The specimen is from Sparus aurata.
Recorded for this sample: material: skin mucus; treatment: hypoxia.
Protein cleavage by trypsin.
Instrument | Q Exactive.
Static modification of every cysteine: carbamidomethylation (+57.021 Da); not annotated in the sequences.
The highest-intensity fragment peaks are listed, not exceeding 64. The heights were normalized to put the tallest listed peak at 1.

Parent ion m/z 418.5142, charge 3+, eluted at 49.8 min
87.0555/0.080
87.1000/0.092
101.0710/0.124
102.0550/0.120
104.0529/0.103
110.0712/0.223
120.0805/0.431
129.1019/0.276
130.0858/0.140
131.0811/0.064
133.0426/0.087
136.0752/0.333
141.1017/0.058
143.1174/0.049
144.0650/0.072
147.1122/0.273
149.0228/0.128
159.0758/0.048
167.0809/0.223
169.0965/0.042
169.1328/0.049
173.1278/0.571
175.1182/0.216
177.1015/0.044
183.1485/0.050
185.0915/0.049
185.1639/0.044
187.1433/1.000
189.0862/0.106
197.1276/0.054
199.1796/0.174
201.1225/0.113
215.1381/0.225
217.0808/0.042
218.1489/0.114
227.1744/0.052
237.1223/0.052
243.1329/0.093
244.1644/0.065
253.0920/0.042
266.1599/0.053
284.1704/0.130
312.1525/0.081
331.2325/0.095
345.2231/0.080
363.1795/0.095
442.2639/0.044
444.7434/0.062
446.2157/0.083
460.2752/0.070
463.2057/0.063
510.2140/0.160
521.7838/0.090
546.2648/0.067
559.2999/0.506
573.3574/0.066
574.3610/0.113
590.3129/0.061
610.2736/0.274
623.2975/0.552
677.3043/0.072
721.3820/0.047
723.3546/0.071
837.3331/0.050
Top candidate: SLDTCMFDHK
Assignment confidence: firm
Other contenders: none
Mods: only the fixed ones
Formula: C52H80N14O18S2
Precursor mass error: -0.7 ppm
Bond coverage: 6 of 9
Protein match: Cytoplasmic dynein 1 heavy chain 1 (DYNC1H1, A0A671V6I0)
Protein positions: 861-870
Protein's organism: Sparus aurata
Measured neutral mass: 1252.521 Da
Stretches of unproven order: S1-L2, D3-T4, F7-D8
Annotated peaks: y1 +K 147.1122; y2 +H 284.1704; y4 +FD 546.2648; y5 +M 677.3043; y6 +C 837.3331; b2 +SL 201.1225; y1-H2O 129.1019; y1-NH3 130.0858; y2-H2O 266.1599; a2 173.1278; Imm-M 104.0529; Imm-H 110.0712; Imm-F 120.0805; Imm-C(cam) 133.0426